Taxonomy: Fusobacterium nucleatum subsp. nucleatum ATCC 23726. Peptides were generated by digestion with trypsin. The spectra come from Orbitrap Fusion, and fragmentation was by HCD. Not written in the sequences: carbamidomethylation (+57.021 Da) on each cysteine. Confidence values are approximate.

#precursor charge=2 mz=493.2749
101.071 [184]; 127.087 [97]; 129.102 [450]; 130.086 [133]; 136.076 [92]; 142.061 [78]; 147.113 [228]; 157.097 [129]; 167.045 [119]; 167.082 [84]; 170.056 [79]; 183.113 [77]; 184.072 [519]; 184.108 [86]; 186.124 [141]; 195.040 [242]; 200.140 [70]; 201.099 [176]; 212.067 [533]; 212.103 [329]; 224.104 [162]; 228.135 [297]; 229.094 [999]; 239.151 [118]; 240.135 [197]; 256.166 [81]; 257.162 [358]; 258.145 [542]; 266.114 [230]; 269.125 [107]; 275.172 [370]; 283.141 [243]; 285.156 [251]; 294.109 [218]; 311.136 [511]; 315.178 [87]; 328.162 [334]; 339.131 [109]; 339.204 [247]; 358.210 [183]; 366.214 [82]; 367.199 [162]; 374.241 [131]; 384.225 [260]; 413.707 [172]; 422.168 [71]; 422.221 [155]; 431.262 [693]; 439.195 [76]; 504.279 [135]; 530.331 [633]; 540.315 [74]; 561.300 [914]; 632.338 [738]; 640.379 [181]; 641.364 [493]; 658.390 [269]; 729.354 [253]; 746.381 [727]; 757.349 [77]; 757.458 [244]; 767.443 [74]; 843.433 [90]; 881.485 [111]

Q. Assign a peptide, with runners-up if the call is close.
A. NNVQVGVQK
Confidence: 0.99

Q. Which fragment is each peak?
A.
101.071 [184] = immonium Q; 127.087 [97] = ?; 129.102 [450] = y_1-18; 130.086 [133] = y_1-17; 136.076 [92] = ?; 142.061 [78] = ?; 147.113 [228] = y_1; 157.097 [129] = ?; 167.045 [119] = ?; 167.082 [84] = ?; 170.056 [79] = ?; 183.113 [77] = ?; 184.072 [519] = ?; 184.108 [86] = ?; 186.124 [141] = ?; 195.040 [242] = ?; 200.140 [70] = ?; 201.099 [176] = a_2; 212.067 [533] = b_2-17; 212.103 [329] = ?; 224.104 [162] = ?; 228.135 [297] = ?; 229.094 [999] = b_2; 239.151 [118] = ?; 240.135 [197] = ?; 256.166 [81] = int. VGV; 257.162 [358] = y_2-18; 258.145 [542] = y_2-17; 266.114 [230] = ?; 269.125 [107] = ?; 275.172 [370] = y_2; 283.141 [243] = ?; 285.156 [251] = int. QVG; 294.109 [218] = ?; 311.136 [511] = b_3-17; 315.178 [87] = ?; 328.162 [334] = b_3; 339.131 [109] = ?; 339.204 [247] = ?; 358.210 [183] = ?; 366.214 [82] = ?; 367.199 [162] = ?; 374.241 [131] = y_3; 384.225 [260] = int. VQVG; 413.707 [172] = ?; 422.168 [71] = ?; 422.221 [155] = ?; 431.262 [693] = y_4; 439.195 [76] = b_4-17; 504.279 [135] = ?; 530.331 [633] = y_5; 540.315 [74] = ?; 561.300 [914] = ?; 632.338 [738] = ?; 640.379 [181] = ?; 641.364 [493] = y_6-17; 658.390 [269] = y_6; 729.354 [253] = ?; 746.381 [727] = ?; 757.349 [77] = ?; 757.458 [244] = y_7; 767.443 [74] = ?; 843.433 [90] = ?; 881.485 [111] = ?